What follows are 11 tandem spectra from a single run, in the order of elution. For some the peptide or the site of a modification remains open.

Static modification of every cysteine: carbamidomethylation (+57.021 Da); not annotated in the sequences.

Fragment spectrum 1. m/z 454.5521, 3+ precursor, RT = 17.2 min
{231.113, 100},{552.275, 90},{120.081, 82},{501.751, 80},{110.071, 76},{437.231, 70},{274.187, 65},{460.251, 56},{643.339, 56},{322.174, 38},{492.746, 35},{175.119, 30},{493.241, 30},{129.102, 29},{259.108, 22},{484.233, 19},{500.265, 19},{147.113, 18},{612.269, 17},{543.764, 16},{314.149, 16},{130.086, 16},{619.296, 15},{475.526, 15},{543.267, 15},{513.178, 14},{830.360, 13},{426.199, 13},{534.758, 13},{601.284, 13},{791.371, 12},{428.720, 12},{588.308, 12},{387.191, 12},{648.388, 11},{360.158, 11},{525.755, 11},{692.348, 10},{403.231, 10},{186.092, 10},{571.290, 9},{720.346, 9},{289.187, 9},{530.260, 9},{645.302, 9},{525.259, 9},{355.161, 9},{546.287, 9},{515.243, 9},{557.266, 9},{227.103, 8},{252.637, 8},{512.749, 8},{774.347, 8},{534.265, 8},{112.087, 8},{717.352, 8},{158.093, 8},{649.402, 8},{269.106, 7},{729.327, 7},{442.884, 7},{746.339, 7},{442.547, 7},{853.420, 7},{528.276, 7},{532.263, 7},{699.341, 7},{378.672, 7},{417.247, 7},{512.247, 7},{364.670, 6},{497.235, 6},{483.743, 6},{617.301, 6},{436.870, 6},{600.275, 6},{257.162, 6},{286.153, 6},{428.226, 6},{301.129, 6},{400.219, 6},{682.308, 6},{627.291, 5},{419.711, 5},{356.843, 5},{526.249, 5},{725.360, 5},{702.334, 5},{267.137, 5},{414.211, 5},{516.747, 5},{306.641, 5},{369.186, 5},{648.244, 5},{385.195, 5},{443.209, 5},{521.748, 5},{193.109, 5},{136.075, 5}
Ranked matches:
- (pyro)-EFTEREQGEVR | moderate, 75%
- anything else | very low, 25%
Fragment annotation:
a2: 231.113
y9++: 552.275
imm. F: 120.081
y8++: 501.751
y7++: 437.231
y2: 274.187
y4: 460.251
y8-H2O++: 492.746
y1: 175.119
y8-NH3++: 493.241
b2: 259.108
y9-NH3++: 543.764
b5-H2O++: 314.149
y9-H2O++: 543.267
y7-NH3++: 428.720
y5: 588.308
b3: 360.158
y3: 403.231
y5-NH3: 571.290
b5: 645.302
b6: 774.347
int(FTER): 534.265
imm. R-NH3: 112.087
y6: 717.352
y1-NH3: 158.093
y6-H2O: 699.341
b6-H2O++: 378.672
y10-NH3++: 617.301
y2-NH3: 257.162
int(ER): 286.153
y7-H2O++: 428.226
b5-H2O: 627.291
int(REQ): 414.211

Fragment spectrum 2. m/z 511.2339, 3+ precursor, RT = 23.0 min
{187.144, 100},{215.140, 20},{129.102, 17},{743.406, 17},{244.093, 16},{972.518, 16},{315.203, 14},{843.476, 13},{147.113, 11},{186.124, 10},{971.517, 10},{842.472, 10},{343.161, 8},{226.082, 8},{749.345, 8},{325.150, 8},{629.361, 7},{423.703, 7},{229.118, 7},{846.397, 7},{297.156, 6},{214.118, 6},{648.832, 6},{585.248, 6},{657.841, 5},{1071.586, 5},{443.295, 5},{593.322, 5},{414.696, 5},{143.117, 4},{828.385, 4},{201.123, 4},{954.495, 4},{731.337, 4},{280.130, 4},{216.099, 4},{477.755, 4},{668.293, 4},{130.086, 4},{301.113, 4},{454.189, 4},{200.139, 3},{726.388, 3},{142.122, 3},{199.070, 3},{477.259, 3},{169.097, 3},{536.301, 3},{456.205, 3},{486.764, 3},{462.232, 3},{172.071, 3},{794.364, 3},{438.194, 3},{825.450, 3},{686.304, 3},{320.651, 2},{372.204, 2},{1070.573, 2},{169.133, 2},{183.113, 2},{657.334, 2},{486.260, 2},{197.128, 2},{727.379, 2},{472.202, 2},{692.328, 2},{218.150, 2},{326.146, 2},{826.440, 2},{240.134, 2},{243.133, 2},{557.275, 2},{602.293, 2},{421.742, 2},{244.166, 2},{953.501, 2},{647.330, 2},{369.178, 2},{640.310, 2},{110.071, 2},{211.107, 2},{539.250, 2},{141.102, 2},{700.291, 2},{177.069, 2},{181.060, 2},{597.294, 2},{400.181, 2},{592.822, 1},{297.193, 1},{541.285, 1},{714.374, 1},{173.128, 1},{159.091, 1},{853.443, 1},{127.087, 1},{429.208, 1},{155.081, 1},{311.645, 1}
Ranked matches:
- ES(-h2o)KEETPGTEWEK | very low, 20%
- E(-h2o)SKEETPGTEWEK | very low, 15%
- anything else | moderate, 65%
The doubt is over which residue is modified.
Fragment annotation (first sequence):
y1-H2O: 129.102
y1: 147.113
y6: 749.345
y7++: 423.703
y7: 846.397
b5: 585.248
y7-H2O++: 414.696
y7-H2O: 828.385
y6-H2O: 731.337
b6-H2O: 668.293
y1-NH3: 130.086
b2: 199.070
b4: 456.205
y3: 462.232
b4-H2O: 438.194
b6: 686.304
y5: 692.328
b2-H2O: 181.060
imm. W: 159.091
b3-H2O++: 155.081

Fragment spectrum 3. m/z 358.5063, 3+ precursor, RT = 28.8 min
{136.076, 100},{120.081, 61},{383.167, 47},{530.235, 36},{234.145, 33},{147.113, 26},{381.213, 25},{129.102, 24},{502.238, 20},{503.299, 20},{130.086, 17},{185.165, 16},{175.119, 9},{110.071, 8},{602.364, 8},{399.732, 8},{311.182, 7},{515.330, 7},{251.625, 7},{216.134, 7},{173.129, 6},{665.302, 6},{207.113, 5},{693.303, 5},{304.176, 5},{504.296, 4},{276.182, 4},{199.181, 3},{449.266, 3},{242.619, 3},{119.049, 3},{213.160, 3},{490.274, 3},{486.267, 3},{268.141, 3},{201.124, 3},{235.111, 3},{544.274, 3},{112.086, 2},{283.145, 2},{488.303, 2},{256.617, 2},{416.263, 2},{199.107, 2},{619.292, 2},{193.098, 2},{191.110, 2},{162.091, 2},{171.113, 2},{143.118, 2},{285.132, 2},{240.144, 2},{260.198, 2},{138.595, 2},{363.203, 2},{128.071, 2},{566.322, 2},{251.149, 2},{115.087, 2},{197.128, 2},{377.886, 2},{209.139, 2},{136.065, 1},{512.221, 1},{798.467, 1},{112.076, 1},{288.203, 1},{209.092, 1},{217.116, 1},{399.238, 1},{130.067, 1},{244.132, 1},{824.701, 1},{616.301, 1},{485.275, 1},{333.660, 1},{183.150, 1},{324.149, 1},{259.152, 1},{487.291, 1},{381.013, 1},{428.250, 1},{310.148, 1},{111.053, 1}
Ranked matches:
- (pyro)-ERDFYFSK | low, 55%
- anything else | low, 45%
Fragment annotation:
imm. Y: 136.076
imm. F: 120.081
b3: 383.167
b4: 530.235
y2: 234.145
y1: 147.113
y3: 381.213
y1-H2O: 129.102
a4: 502.238
y1-NH3: 130.086
y2-H2O: 216.134
a5: 665.302
b5: 693.303
b2: 268.141
y4: 544.274
imm. R-NH3: 112.086
b4-H2O++: 256.617
y3++: 191.110
a2: 240.144
y3-H2O: 363.203
b4-H2O: 512.221
y2-NH3: 217.116

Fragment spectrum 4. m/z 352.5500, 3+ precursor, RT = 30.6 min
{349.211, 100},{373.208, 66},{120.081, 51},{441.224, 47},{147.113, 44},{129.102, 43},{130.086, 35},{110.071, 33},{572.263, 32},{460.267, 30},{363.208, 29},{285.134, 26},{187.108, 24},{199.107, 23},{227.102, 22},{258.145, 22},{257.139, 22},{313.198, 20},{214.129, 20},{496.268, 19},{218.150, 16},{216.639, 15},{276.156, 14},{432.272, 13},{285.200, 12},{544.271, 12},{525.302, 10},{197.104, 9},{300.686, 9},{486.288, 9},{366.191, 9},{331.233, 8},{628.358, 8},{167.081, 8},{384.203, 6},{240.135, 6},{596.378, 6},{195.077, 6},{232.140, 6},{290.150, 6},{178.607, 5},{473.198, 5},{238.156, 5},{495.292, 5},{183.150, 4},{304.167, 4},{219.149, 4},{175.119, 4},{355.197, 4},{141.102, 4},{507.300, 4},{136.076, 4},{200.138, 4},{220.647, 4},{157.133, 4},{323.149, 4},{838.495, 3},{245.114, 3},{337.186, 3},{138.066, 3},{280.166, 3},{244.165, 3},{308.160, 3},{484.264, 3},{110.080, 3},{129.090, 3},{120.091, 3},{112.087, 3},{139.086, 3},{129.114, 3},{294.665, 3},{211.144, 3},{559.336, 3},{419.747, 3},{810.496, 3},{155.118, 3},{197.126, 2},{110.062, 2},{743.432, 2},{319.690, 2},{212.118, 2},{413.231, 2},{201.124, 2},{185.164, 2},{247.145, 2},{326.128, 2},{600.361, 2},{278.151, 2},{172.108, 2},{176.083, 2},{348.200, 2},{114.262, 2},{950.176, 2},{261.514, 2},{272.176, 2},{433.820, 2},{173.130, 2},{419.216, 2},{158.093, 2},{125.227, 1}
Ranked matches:
- GRVFVS(-h2o)PLAK | high, 90%
Theoretical neutral mass: 1054.6287 Da | Error: -0.5 ppm
Fragment annotation:
imm. F: 120.081
y1: 147.113
y1-H2O: 129.102
y1-NH3: 130.086
b4: 460.267
b7++: 363.208
b3: 313.198
b2: 214.129
y2: 218.150
a4: 432.272
a3: 285.200
b2-NH3: 197.104
y3: 331.233
b6: 628.358
y6: 596.378
y2-H2O: 200.138
b8: 838.495
b5++: 280.166
imm. R-NH3: 112.087
imm. R: 129.114
b5: 559.336
b8++: 419.747
a8: 810.496
y7: 743.432
y2-NH3: 201.124
a6: 600.361

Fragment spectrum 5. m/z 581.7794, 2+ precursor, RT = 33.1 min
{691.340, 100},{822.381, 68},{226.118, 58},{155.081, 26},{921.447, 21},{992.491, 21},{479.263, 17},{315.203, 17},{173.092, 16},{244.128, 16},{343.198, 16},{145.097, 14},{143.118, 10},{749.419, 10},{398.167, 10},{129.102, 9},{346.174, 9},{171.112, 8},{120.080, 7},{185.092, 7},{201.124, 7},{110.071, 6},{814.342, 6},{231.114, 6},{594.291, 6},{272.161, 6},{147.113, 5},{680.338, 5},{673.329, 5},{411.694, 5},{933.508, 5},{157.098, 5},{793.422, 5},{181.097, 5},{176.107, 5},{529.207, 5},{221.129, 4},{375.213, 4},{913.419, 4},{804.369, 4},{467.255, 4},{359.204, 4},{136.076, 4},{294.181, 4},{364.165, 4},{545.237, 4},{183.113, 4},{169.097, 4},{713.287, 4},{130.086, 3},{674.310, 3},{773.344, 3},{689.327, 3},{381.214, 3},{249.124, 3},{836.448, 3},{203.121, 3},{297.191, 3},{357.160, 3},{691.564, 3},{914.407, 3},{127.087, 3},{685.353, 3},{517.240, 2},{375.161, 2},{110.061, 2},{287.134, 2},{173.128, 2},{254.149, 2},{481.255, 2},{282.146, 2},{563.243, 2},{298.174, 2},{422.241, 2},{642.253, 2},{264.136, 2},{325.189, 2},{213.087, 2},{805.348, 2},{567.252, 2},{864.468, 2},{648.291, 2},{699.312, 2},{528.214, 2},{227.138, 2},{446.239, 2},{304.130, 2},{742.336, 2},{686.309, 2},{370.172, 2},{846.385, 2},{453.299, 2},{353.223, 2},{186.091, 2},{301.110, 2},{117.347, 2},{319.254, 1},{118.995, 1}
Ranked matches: no confident match

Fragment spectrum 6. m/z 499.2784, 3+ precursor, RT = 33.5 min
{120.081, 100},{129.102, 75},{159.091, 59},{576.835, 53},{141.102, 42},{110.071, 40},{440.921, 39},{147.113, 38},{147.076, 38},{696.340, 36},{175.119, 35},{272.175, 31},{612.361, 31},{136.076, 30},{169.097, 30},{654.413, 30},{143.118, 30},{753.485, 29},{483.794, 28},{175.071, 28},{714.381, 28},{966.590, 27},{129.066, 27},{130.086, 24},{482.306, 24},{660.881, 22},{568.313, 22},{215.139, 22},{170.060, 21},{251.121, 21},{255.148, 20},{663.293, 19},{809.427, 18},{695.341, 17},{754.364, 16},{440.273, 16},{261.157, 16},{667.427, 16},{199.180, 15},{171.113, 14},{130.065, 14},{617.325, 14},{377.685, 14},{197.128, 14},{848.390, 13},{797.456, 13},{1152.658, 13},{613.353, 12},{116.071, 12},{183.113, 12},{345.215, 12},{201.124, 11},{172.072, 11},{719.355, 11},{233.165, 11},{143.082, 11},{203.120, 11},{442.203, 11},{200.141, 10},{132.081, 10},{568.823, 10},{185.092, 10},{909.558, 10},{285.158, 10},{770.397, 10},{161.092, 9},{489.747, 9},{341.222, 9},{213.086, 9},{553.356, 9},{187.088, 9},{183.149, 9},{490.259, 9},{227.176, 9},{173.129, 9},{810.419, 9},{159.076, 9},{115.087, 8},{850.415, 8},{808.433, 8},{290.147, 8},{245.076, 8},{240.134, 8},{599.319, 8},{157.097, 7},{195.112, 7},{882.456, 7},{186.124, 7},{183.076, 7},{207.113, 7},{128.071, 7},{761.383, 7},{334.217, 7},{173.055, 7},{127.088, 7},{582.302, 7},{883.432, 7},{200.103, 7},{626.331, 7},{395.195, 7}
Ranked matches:
- SSPAWGGVVTLHRK isolated at M+1 | very high, 99%
Theoretical neutral mass: 1493.8103 Da
Fragment annotation:
y1-H2O: 129.102
imm. W: 159.091
y10++: 576.835
imm. H: 110.071
y12+++: 440.921
y1: 147.113
a2: 147.076
y11++: 612.361
y5: 654.413
y6: 753.485
y9++: 483.794
b2: 175.071
y9: 966.590
y1-NH3: 130.086
y12++: 660.881
y10-NH3++: 568.313
y3: 440.273
y10: 1152.658
y8: 909.558
y4: 553.356

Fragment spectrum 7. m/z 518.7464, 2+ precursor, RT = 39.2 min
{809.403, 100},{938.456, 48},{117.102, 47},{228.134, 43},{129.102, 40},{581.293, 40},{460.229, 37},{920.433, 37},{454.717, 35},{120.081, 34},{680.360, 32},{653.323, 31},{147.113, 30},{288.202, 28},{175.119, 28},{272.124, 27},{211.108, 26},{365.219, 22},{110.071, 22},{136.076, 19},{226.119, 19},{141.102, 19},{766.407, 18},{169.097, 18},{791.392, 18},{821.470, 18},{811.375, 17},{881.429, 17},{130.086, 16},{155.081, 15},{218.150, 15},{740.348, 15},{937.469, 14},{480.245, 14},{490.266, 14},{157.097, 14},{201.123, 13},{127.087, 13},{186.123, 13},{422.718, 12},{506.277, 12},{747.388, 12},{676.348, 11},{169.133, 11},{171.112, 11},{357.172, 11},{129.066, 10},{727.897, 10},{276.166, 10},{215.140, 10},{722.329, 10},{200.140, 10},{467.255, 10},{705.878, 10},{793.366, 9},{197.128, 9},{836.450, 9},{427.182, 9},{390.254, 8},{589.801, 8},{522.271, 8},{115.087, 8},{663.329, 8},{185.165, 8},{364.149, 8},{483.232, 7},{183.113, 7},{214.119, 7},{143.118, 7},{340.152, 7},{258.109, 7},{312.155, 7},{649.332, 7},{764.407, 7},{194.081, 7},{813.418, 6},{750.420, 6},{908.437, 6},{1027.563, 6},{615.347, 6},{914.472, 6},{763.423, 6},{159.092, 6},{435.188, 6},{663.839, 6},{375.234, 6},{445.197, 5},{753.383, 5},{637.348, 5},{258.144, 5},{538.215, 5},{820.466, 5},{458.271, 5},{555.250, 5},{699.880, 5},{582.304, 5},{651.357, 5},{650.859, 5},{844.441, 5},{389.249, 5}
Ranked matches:
- AGPAW(diox)M(ox)VTR | low, 40%
- anything else | low, 60%
Fragment annotation:
y7++: 454.717
y1: 175.119
b3: 226.119
y6: 811.375
y5: 740.348
y7-CH4SO++: 422.718
b2: 129.066
y2: 276.166
y5-H2O: 722.329
y6-H2O: 793.366
y4: 522.271
y8++: 483.232
y7: 908.437
imm. W: 159.092
y3: 375.234
y4-CH4SO: 458.271

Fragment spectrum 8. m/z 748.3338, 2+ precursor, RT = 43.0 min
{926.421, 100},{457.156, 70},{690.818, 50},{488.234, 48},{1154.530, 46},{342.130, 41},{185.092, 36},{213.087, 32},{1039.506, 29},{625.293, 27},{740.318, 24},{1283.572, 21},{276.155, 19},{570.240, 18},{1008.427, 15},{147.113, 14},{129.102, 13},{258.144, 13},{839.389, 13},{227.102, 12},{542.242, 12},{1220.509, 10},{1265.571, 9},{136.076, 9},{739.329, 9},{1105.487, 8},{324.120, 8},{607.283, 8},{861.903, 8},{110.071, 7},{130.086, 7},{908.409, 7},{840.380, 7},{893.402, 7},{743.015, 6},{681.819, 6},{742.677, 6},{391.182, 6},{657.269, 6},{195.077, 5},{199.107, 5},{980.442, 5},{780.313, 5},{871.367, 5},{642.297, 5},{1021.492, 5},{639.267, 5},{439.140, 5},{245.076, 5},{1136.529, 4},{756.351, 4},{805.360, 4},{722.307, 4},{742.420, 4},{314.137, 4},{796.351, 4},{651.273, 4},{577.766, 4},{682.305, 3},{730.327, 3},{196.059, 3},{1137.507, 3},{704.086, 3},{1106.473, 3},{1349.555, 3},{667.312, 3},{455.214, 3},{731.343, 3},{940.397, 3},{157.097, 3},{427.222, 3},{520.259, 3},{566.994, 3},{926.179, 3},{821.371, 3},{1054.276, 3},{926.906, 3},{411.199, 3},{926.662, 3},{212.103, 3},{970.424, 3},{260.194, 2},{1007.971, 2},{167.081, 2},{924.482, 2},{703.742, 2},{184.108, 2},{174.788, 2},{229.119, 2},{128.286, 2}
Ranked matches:
- DPEDISVDHPDEK | very high, 99%
Theoretical neutral mass: 1494.6474 Da | Error: +3.8 ppm
Fragment annotation:
y8: 926.421
b4: 457.156
y12++: 690.818
y4: 488.234
y10: 1154.530
b3: 342.130
a2: 185.092
b2: 213.087
y9: 1039.506
y5: 625.293
y6: 740.318
y11: 1283.572
y2: 276.155
b5: 570.240
b9: 1008.427
y1: 147.113
y1-H2O: 129.102
y2-H2O: 258.144
y7: 839.389
int(PE): 227.102
a5: 542.242
b11: 1220.509
y11-H2O: 1265.571
parent-H2O++: 739.329
b10: 1105.487
b3-H2O: 324.120
y5-H2O: 607.283
imm. H: 110.071
y1-NH3: 130.086
y8-H2O: 908.409
y3: 391.182
b6: 657.269
b2-H2O: 195.077
int(PE-CO): 199.107
b8: 871.367
y11++: 642.297
y9-H2O: 1021.492
b6-H2O: 639.267
int(ED): 245.076
y10-H2O: 1136.529
y6-H2O: 722.307
a3: 314.137
y10++: 577.766
y12-NH3++: 682.305
y10-NH3: 1137.507
b12: 1349.555
int(PEDI): 455.214
y9++: 520.259
y7-H2O: 821.371
int(DI): 229.119

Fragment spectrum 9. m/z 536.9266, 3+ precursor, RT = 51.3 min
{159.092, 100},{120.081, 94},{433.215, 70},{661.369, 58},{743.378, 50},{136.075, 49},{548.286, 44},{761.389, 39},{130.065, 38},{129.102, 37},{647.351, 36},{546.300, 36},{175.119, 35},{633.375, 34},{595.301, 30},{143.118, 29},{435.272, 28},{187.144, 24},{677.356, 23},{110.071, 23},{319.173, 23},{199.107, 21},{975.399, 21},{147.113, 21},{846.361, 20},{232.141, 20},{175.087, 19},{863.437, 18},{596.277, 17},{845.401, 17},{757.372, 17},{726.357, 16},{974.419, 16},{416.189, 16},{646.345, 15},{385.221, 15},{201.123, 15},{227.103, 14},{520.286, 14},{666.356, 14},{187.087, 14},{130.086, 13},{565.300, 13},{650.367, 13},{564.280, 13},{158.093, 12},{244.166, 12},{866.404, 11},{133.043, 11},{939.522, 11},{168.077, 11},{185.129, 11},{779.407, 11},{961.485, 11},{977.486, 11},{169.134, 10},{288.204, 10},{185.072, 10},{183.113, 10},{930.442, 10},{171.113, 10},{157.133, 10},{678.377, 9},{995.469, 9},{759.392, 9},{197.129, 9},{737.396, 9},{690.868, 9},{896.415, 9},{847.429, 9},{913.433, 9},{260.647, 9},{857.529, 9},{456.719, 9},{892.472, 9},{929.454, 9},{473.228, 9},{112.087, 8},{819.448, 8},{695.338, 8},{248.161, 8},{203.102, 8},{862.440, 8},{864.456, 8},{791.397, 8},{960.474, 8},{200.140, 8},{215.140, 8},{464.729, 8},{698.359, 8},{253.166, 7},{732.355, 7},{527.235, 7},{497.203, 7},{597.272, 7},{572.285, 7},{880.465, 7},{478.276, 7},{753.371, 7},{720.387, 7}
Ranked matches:
- TEEHVVGNFCFLR isolated at M+1 | high, 95%
Theoretical neutral mass: 1606.7562 Da | Protein match: Protocadherin Fat 2 (Fat2, Q5F226)
Fragment annotation:
imm. F: 120.081
y1: 175.119
y4: 595.301
y3: 435.272
imm. H: 110.071
b5: 596.277
y1-NH3: 158.093
b8: 866.404
imm. C(cam): 133.043
y2: 288.204
b9-H2O: 995.469
y7-NH3: 896.415
y7: 913.433
imm. R-NH3: 112.087
b6: 695.338
a2: 203.102
b4: 497.203

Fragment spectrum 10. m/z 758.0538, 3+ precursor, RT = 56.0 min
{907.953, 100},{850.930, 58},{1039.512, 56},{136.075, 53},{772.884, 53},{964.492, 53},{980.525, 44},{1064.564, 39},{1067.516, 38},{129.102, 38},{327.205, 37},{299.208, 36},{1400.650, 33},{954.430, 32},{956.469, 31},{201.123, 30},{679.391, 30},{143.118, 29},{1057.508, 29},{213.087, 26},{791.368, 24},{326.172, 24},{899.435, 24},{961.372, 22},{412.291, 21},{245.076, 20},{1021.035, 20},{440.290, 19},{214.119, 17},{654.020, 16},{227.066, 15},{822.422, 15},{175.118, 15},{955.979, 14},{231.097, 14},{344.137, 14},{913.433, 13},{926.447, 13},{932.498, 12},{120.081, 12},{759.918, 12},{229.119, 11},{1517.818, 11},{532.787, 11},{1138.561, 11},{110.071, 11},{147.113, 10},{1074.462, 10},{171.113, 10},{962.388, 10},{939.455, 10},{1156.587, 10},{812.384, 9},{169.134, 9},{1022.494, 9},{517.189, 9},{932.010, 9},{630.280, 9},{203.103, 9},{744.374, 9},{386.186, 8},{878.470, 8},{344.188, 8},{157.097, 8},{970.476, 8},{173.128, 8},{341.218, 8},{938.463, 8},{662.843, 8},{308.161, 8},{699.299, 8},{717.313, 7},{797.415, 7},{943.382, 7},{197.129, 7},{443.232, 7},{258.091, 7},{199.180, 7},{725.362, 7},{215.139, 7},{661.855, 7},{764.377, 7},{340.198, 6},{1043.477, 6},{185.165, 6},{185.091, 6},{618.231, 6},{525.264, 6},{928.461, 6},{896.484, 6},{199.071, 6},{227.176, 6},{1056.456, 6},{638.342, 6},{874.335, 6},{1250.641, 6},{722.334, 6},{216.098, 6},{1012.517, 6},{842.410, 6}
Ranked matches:
- ETLLNGVGYLHEGLSPMERR isolated at M+1 | high, 90%
Theoretical neutral mass: 2270.1478 Da
Fragment annotation:
y16++: 907.953
y15++: 850.930
imm. Y: 136.075
y13++: 772.884
y17++: 964.492
y9-NH3: 1057.508
b2-H2O: 213.087
b3-H2O: 326.172
y16-NH3++: 899.435
y18++: 1021.035
int(GVG): 214.119
y14++: 822.422
y1: 175.118
y17-NH3++: 955.979
b2: 231.097
imm. H: 110.071
a2: 203.103
y12++: 744.374
int(LLN): 341.218
y11++: 662.843
y3-NH3: 443.232
y13-NH3++: 764.377
y8-NH3: 928.461
y18-NH3++: 1012.517
y15-NH3++: 842.410

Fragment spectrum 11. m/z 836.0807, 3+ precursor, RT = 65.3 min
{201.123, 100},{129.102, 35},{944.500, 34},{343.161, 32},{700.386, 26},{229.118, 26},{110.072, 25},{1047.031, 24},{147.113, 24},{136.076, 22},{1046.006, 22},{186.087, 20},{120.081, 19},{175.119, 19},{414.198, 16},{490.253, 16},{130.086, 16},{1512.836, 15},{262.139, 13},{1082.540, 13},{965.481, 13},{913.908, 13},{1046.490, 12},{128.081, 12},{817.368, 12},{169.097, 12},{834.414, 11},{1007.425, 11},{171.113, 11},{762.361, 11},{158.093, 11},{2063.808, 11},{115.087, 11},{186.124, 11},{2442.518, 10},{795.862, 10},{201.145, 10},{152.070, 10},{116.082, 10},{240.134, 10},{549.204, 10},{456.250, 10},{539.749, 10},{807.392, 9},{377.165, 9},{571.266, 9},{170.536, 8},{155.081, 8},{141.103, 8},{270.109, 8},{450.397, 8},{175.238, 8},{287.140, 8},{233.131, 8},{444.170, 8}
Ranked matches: unidentified

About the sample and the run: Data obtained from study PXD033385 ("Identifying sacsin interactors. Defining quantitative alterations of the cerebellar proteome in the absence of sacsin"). The study covers Homo sapiens and Mus musculus. The sample: strain: C57BL/6; material: cerebellum; genotype: Sacs knockout; extract: whole tissue lysate (8 M urea); method: Orbitrap Exploris 480. Proteolytic enzyme: trypsin. Note that fragmentation was by HCD.